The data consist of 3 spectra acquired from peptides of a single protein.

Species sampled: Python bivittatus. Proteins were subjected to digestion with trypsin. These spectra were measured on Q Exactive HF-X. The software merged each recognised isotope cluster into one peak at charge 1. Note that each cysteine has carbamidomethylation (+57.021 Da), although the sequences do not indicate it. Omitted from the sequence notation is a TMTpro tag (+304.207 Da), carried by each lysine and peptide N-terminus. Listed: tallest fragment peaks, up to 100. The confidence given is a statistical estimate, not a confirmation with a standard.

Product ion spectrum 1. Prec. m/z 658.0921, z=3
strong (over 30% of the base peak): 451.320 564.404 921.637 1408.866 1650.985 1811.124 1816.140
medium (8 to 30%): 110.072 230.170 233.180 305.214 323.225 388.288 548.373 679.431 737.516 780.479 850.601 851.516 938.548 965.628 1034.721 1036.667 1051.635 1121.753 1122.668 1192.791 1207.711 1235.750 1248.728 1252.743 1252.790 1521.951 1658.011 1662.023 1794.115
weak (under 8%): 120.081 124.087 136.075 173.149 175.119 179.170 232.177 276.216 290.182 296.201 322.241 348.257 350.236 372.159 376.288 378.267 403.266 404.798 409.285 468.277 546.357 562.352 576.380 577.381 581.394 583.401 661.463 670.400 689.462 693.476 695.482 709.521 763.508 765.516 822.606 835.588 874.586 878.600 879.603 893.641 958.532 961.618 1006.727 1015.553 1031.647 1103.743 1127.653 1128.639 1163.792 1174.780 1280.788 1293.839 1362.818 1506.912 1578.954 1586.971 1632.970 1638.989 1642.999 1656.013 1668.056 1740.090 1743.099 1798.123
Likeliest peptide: KIALSATDLK (confidence 0.99)
Peak annotations:
- 305.214: tag ion
- 451.320: y1
- 564.404: y2
- 679.431: y3
- 709.521: a1
- 737.516: b1
- 780.479: y4
- 822.606: a2
- 850.601: b2
- 851.516: y5
- 893.641: a3
- 921.637: b3
- 938.548: y6
- 1006.727: a4
- 1034.721: b4
- 1051.635: y7
- 1103.743: b5-H2O
- 1121.753: b5
- 1122.668: y8
- 1174.780: b6-H2O
- 1192.791: b6
- 1235.750: y9
- 1293.839: b7
- 1408.866: b8
- 1521.951: b9

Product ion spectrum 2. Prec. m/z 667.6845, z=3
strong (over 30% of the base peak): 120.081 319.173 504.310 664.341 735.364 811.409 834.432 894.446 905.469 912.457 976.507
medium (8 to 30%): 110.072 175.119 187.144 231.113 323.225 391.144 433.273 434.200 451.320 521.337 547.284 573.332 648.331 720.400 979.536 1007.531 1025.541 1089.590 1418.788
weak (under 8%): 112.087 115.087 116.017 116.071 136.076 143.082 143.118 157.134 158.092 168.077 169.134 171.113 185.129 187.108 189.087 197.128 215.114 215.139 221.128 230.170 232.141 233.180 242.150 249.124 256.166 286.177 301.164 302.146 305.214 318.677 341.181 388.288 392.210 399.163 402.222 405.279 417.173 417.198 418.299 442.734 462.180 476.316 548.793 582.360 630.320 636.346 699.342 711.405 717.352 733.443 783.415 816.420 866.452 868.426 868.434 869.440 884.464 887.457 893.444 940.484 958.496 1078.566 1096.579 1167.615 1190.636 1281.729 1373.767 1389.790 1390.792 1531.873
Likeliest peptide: QACFTIAAVSTIDSGR (confidence 0.99)
Peak annotations:
- 112.087: imm R-NH3
- 115.087: internal AA-CO
- 120.081: imm F
- 143.082: internal AA
- 143.118: internal AV-CO
- 157.134: internal IA-CO
- 158.092: y1-NH3
- 171.113: internal AV
- 175.119: y1
- 185.129: internal IA
- 187.108: internal VS
- 187.144: internal TI-CO
- 189.087: internal ST
- 197.128: internal TI-H2O
- 215.114: y2-NH3
- 215.139: internal TI
- 221.128: internal FT-CO
- 231.113: internal FT-H2O
- 232.141: y2
- 242.150: internal AAV
- 249.124: internal FT
- 256.166: internal IAA
- 286.177: internal TIA
- 301.164: y3-H2O
- 302.146: y3-NH3
- 305.214: tag ion
- 319.173: y3
- 405.279: a1
- 417.173: y4-NH3
- 417.198: internal STID
- 433.273: b1
- 434.200: y4
- 476.316: a2
- 504.310: b2
- 547.284: y5
- 630.320: y6-H2O
- 636.346: a3
- 648.331: y6
- 664.341: b3
- 717.352: y7-H2O
- 735.364: y7
- 783.415: a4
- 811.409: b4
- 816.420: y8-H2O
- 834.432: y8
- 884.464: a5
- 887.457: y9-H2O
- 894.446: b5-H2O
- 905.469: y9
- 912.457: b5
- 958.496: y10-H2O
- 976.507: y10
- 1007.531: b6-H2O
- 1025.541: b6
- 1078.566: b7-H2O
- 1089.590: y11
- 1096.579: b7
- 1167.615: b8
- 1190.636: y12

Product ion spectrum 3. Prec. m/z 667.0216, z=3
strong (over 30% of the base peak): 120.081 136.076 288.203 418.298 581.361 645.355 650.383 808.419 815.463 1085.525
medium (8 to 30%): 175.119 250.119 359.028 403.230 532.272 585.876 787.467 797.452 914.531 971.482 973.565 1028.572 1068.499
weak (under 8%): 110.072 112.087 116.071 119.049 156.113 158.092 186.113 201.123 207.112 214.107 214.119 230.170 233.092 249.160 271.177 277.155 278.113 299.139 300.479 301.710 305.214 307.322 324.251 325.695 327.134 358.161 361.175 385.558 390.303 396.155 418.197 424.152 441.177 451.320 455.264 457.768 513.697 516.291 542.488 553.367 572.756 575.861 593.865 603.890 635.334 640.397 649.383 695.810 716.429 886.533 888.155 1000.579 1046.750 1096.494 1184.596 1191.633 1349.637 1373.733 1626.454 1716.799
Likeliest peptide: LYSFVNYYLEDLR (confidence 0.99)
Peak annotations:
- 112.087: imm R-NH3
- 120.081: imm F
- 136.076: imm Y
- 158.092: y1-NH3
- 175.119: y1
- 214.119: internal VN
- 249.160: internal YL-CO
- 250.119: internal NY-CO
- 271.177: y2-NH3
- 277.155: internal YL
- 278.113: internal NY
- 288.203: y2
- 299.139: internal YY-CO
- 305.214: tag ion
- 327.134: internal YY
- 358.161: internal LED
- 390.303: a1
- 403.230: y3
- 418.298: b1
- 441.177: internal NYY
- 532.272: y4
- 553.367: a2
- 581.361: b2
- 640.397: a3
- 645.355: y5
- 650.383: b3-H2O
- 787.467: a4
- 797.452: b4-H2O
- 808.419: y6
- 815.463: b4
- 886.533: a5
- 914.531: b5
- 971.482: y7
- 1000.579: a6
- 1028.572: b6
- 1068.499: y8-NH3
- 1085.525: y8
- 1184.596: y9
- 1191.633: b7

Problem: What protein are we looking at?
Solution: Myomesin-1 (LOC103059929, A0A9F2WCQ1).

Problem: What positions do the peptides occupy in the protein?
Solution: KIALSATDLK (60-69), LYSFVNYYLEDLR (79-91), QACFTIAAVSTIDSGR (230-245).

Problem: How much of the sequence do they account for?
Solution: They account for 39 of the protein's 288 residues (14%).